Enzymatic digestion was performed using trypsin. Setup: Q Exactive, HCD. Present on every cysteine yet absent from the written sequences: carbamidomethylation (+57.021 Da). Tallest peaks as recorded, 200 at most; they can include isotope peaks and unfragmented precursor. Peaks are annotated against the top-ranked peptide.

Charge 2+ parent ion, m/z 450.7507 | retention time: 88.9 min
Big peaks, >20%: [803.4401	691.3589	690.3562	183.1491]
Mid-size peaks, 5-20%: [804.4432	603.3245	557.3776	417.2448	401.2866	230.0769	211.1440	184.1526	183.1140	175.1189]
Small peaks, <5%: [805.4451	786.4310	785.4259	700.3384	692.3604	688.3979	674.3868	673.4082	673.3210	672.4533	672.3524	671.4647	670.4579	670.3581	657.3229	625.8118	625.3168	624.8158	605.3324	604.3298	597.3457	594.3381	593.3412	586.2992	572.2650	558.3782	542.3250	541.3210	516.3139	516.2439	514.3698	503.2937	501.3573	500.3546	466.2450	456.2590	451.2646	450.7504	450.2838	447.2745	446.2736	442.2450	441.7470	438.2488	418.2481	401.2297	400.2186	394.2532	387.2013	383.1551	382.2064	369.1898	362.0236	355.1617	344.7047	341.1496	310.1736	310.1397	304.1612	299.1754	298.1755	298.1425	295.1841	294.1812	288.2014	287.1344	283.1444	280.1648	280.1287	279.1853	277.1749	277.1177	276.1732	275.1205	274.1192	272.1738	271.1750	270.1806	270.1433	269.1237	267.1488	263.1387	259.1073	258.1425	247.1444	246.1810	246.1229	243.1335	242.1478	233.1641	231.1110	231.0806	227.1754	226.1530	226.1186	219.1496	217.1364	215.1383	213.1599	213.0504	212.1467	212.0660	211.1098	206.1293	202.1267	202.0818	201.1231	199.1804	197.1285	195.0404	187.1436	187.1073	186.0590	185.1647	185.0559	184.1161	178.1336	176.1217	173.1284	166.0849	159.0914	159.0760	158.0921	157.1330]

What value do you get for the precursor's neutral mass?
M = (m/z − 1.00728) × 2 = 899.487 Da.

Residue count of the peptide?
A total of 7 residues.

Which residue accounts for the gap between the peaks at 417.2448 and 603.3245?
The two peaks differ by 186.0797; this matches tryptophan (W), residue mass 186.0793.

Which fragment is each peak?
158.0921: y1-NH3+
159.0914: imm W
173.1284: internal-LS-CO
175.1189: y1+
176.1217: y1+ isotope
183.1140: internal-LS-H2O
183.1491: a2+
184.1161: internal-LS-H2O isotope
184.1526: a2+ isotope
201.1231: internal-LS
202.1267: internal-LS isotope
211.1440: b2+
212.1467: b2+ isotope
215.1383: internal-LE-CO
243.1335: internal-LE
246.1229: internal-SW-CO
270.1806: a3+
274.1192: internal-SW
275.1205: internal-SW isotope
280.1648: b3-H2O+
287.1344: y2-NH3+
298.1755: b3+
304.1612: y2+
369.1898: internal-LSW-H2O
387.2013: internal-LSW
400.2186: y3-NH3+
417.2448: y3+
418.2481: y3+ isotope
441.7470: p-H2O++
442.2450: p-H2O++ isotope
450.7504: p++
466.2450: b4-H2O+
516.2439: internal-SWLE
586.2992: y4-NH3+
603.3245: y4+
604.3298: y4+ isotope
605.3324: y4+ 2nd isotope
672.3524: y5-H2O+
690.3562: y5+
691.3589: y5+ isotope
692.3604: y5+ 2nd isotope
785.4259: y6-H2O+
786.4310: y6-H2O+ isotope
803.4401: y6+
804.4432: y6+ isotope
805.4451: y6+ 2nd isotope

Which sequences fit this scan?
{"PLSWLER": 0.99}

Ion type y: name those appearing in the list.
y1, y2, y3, y4, y5 and y6.